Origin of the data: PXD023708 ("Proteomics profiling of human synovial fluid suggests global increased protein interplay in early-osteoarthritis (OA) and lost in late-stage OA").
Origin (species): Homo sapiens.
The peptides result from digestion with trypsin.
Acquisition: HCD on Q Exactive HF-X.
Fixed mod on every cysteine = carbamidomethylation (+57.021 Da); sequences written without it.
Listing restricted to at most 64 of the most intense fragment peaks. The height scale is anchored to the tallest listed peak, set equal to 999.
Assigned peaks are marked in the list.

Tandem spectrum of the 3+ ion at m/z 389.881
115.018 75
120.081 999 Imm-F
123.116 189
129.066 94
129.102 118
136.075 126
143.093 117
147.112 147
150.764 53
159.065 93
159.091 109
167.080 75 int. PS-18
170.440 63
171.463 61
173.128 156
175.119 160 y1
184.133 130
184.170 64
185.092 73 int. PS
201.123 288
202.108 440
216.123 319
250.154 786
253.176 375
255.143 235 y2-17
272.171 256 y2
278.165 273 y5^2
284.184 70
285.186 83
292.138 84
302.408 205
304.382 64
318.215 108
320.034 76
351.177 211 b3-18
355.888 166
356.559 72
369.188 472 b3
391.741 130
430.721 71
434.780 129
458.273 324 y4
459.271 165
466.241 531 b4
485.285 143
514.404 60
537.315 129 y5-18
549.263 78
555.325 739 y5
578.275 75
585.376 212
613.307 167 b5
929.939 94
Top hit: RPDPFPSVPR
Certainty: 0.99
Elemental formula: C53H82N16O14; Calculated mass: 1166.6196 Da; Explained intensity: 44%; Bonds covered: 6 of 9; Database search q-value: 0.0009; Source protein: ADAMTS-like protein 4 (ADAMTSL4, Q6UY14); Position in protein: 298-307; Measured neutral mass: 1166.621 Da